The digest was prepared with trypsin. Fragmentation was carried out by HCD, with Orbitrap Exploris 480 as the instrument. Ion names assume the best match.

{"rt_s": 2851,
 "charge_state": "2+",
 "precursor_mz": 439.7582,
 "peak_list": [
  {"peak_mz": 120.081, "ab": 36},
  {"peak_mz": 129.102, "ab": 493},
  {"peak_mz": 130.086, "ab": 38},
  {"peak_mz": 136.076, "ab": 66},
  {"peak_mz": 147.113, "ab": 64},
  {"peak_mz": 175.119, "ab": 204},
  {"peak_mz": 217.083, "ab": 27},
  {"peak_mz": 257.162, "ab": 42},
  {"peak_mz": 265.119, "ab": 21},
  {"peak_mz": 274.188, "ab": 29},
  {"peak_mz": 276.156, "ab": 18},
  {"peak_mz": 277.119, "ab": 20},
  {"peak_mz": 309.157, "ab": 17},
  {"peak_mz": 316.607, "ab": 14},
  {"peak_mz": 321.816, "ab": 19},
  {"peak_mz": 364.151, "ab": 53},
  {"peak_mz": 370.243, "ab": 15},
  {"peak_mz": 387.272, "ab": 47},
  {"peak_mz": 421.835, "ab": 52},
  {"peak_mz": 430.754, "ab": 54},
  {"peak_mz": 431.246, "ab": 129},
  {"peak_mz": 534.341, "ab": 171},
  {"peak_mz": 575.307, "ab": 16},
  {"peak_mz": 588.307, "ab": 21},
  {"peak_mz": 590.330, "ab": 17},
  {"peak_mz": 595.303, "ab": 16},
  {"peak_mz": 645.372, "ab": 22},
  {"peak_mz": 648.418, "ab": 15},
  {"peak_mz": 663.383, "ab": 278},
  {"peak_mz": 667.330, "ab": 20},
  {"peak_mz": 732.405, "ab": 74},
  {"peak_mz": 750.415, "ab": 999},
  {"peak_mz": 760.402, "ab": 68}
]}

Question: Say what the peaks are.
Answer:
175.119 y1 +R
274.188 y2 +V
387.272 y3 +L
534.341 y4 +F
663.383 y5 +E
750.415 y6 +S
257.162 y2-NH3
370.243 y3-NH3
645.372 y5-H2O
732.405 y6-H2O
588.307 b5-NH3
430.754 precursor-H2O^2
431.246 precursor-NH3^2
217.083 internal-SE
277.119 internal-EF
364.151 internal-SEF
120.081 F immonium

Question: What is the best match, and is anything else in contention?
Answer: KSEFLVR (99%)

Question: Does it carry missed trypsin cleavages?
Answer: 1, on the C-terminal side of K1.